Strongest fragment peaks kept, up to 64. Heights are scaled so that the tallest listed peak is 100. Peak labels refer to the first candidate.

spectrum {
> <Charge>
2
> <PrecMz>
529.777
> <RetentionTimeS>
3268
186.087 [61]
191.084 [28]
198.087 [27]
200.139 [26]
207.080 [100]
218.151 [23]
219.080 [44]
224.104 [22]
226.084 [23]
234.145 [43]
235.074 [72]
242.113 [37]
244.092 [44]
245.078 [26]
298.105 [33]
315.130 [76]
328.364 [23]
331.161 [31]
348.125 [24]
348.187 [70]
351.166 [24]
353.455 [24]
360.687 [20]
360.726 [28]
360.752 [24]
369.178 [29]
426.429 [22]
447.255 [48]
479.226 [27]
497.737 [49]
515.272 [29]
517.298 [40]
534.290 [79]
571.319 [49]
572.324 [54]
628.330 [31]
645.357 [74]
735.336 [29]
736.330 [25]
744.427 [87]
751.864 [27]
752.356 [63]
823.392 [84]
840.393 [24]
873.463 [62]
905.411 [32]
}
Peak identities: 218.15 = y2 | 517.30 = y5 | 645.36 = y6 | 744.43 = y7 | 873.46 = y8 | 186.09 = b2 | 315.13 = b3 | 200.14 = y2-H2O | 628.33 = y6-NH3 | 298.11 = b3-NH3 | 823.39 = b8-H2O
Peptide: ANEVQDAIAK
How sure: 99%
Modified residues: none
Protein: Small ribosomal subunit protein uS5 (rpsE, Q8KAI8)
Protein positions: 58-67
Species: Chlorobaculum tepidum
Order taken from the database: A1-N2, D6-I8, A9-K10

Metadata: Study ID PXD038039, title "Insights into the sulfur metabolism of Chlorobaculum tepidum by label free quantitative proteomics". The sample originates from Chlorobaculum tepidum TLS. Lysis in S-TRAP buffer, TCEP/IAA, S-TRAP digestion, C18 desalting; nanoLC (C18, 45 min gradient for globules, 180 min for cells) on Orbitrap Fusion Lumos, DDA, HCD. Conditions of this sample: material: whole cell lysate; time: 40 hours post incubation. Protein digestion was performed with trypsin. These are HCD spectra.